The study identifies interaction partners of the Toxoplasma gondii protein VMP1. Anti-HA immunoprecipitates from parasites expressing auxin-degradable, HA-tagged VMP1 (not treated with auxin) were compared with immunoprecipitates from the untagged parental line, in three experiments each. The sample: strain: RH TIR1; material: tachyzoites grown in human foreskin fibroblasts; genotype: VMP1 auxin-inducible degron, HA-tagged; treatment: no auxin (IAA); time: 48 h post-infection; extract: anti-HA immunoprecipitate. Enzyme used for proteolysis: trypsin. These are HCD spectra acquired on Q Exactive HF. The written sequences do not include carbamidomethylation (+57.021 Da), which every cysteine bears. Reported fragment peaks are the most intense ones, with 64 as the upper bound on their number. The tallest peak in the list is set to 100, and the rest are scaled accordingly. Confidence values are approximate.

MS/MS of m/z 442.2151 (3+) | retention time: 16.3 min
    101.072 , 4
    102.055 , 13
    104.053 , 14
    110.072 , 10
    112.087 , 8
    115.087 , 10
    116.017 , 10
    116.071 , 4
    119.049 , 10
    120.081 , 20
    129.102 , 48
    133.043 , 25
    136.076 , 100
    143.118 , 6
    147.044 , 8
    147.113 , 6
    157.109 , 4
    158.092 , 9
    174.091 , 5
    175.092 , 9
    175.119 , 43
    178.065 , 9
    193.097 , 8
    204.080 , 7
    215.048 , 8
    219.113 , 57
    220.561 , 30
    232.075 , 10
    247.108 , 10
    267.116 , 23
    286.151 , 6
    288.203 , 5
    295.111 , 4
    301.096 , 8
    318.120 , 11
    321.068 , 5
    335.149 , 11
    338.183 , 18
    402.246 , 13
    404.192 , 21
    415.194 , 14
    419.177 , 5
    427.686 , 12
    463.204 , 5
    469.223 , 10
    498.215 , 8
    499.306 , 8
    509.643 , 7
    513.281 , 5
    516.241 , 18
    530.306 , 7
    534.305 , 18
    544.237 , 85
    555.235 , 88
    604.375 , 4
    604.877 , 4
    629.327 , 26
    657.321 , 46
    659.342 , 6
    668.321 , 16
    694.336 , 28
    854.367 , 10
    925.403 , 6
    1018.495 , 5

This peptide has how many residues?
The peptide has 10 residues.

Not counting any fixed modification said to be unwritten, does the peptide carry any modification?
No, nothing to report.

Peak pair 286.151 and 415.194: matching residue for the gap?
A residue mass of 129.043, that of glutamate (E), matches the observed gap of 129.043.

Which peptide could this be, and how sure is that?
REEELIGYCR (confidence 0.99)

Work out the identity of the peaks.
Imm-E 102.055 | Imm-R-NH3 112.087 | Imm-C(cam) 133.043 | Imm-Y 136.076 | y1-H2O 157.109 | y1-NH3 158.092 | y1 175.119 | b2 286.151 | y2-NH3 318.120 | y2 335.149 | b3 415.194 | y3 498.215 | a4 516.241 | b4 544.237 | y4 555.235 | a5 629.327 | b5 657.321 | y5 668.321

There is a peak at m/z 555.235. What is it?
Identity of m/z 555.235: y4 - the last 4 residues (GYCR), charge 1+.

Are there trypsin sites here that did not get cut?
Cleavage did not occur after R1; the total is 1.